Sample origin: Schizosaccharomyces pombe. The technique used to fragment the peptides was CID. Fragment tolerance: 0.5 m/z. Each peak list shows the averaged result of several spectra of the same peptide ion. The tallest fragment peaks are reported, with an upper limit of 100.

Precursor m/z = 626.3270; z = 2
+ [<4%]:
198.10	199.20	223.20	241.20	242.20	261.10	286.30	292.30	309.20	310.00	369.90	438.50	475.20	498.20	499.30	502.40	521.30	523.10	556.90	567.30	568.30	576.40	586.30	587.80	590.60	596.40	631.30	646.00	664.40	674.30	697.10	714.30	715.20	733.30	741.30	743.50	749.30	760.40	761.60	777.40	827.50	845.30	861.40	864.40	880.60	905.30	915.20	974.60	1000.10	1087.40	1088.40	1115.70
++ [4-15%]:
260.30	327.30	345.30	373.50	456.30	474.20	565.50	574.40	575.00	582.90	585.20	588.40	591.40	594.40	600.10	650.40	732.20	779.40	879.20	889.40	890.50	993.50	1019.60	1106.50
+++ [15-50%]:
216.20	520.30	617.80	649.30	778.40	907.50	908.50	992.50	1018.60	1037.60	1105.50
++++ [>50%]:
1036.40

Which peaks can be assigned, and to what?
b2-H2O 198.10 | b2 216.20 | y2-H2O 242.20 | y2 260.30 | b3-H2O 327.30 | b3 345.30 | b4-H2O 456.30 | b4 474.20 | b4 isotope 475.20 | y4-H2O 502.40 | y4 520.30 | y4 isotope 521.30 | y9++ 582.90 | b5-H2O 585.20 | y5-H2O 631.30 | y5 649.30 | y5 isotope 650.40 | b6-H2O 714.30 | b6 732.20 | b6 isotope 733.30 | y6-H2O 760.40 | y6 778.40 | y6 isotope 779.40 | b7-H2O 861.40 | b7 879.20 | y7-H2O 889.40 | y7 907.50 | y7 isotope 908.50 | b8 992.50 | b8 isotope 993.50 | y8-H2O 1018.60 | y8-H2O isotope 1019.60 | y8 1036.40 | y8 isotope 1037.60 | b9-H2O 1087.40 | b9 1105.50 | b9 isotope 1106.50

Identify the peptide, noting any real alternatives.
SKEEEEFILK
Confidence in the match: confident

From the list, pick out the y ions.
y2, y4, y5, y6, y7, y8 and y9.

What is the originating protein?
ATP synthase subunit K, mitochondrial (atp19, C6Y4A3), residues 53 to 62.

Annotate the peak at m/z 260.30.
The identity of the m/z 260.30 peak is y2: the last 2 residues (LK), charge 1+.